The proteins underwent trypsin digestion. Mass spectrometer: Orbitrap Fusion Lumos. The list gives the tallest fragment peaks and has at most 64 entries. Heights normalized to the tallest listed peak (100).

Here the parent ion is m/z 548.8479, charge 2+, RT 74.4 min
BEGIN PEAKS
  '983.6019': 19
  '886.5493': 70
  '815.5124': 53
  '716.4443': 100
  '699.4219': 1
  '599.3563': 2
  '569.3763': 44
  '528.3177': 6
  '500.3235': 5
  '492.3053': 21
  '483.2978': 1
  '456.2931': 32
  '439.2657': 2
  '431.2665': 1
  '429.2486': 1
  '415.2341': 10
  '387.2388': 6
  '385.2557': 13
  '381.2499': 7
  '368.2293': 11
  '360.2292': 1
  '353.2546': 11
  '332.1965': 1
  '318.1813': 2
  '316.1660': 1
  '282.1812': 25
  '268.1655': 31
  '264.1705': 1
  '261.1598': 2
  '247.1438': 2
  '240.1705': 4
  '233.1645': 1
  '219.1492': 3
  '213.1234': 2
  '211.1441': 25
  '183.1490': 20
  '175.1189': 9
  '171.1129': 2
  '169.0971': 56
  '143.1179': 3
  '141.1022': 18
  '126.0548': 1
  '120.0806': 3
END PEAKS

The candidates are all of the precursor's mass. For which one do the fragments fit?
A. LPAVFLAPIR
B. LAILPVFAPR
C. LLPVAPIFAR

LPAVFLAPIR, candidate A. Matched b and y ions per candidate: 13 for A, 3 for B and 4 for C.

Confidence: 99%
Interpreted peaks: 120.0806 (immonium F) | 141.1022 (int(PA-28)) | 143.1179 (int(AV-28)) | 169.0971 (int(PA)) | 171.1129 (int(AV)) | 175.1189 (y1) | 183.1490 (a2) | 211.1441 (b2) | 219.1492 (int(VF-28)) | 233.1645 (int(FL-28)) | 247.1438 (int(VF)) | 261.1598 (int(FL)) | 264.1705 (b3-18) | 268.1655 (int(PAV)) | 282.1812 (b3) | 318.1813 (int(AVF)) | 332.1965 (int(FLA)) | 353.2546 (a4) | 360.2292 (int(VFL)) | 368.2293 (y3-17) | 381.2499 (b4) | 385.2557 (y3) | 415.2341 (int(PAVF)) | 429.2486 (int(FLAP)) | 431.2665 (int(AVFL)) | 439.2657 (y4-17) | 456.2931 (y4) | 492.3053 (y9^2) | 500.3235 (a5) | 528.3177 (b5) | 569.3763 (y5) | 599.3563 (int(PAVFLA)) | 699.4219 (y6-17) | 716.4443 (y6) | 815.5124 (y7) | 886.5493 (y8) | 983.6019 (y9)